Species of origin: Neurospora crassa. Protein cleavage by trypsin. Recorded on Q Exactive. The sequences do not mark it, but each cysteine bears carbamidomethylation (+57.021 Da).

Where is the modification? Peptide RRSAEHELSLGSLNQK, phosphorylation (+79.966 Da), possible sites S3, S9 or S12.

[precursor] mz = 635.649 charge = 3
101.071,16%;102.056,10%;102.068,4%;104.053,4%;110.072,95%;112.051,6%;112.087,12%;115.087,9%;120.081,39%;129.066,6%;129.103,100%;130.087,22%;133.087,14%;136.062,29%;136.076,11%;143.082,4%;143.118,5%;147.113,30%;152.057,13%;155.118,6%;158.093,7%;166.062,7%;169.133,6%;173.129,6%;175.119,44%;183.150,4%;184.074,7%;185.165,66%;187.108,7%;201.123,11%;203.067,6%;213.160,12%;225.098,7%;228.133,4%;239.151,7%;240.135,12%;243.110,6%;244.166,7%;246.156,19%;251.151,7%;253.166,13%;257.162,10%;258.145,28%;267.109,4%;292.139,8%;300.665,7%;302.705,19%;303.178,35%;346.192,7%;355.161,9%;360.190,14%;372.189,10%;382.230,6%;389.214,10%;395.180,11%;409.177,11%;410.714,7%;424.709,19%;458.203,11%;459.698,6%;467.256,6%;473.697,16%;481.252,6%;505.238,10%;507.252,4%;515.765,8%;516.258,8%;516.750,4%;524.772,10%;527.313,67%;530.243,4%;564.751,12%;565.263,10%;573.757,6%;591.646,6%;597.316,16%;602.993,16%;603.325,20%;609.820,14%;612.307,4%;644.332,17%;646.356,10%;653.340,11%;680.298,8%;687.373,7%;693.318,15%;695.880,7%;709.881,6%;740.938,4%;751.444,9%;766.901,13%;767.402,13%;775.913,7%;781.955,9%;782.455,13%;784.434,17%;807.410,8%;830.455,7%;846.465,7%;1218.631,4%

The ion evidence from b6++ at 409.177, b7++ at 473.697 and b5 at 680.298 matches a modified S3 and not a modification on S9. b6++ at 409.177, b7++ at 473.697 and y6 at 646.356 can be matched with the modification on S3, but not with it on S12. Site: S3. Peptide: RRS[+79.9663]AEHELSLGSLNQK.

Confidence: 99%
Marked peaks:
147.113,y1
389.214,y3
646.356,y6
846.465,y8
680.298,b5
409.177,b6++
473.697,b7++
530.243,b8++
573.757,b9++
129.103,y1-H2O
130.087,y1-NH3
257.162,y2-H2O
258.145,y2-NH3
372.189,y3-NH3
382.230,b3-H3PO4
360.190,b6-H3PO4++
424.709,b7-H3PO4++
481.252,b8-H3PO4++
524.772,b9-H3PO4++
564.751,b9-H2O++
1218.631,b11-H3PO4
609.820,b11-H3PO4++
653.340,b12-H3PO4++
693.318,b12-H2O++
709.881,b13-H3PO4++
766.901,b14-H3PO4++
602.993,precursor-H3PO4+++
101.071,imm Q
102.056,imm E
110.072,imm H
112.087,imm R-NH3
603.325,precursor-H3PO4+++ M+1
767.402,b14-H3PO4++ M+1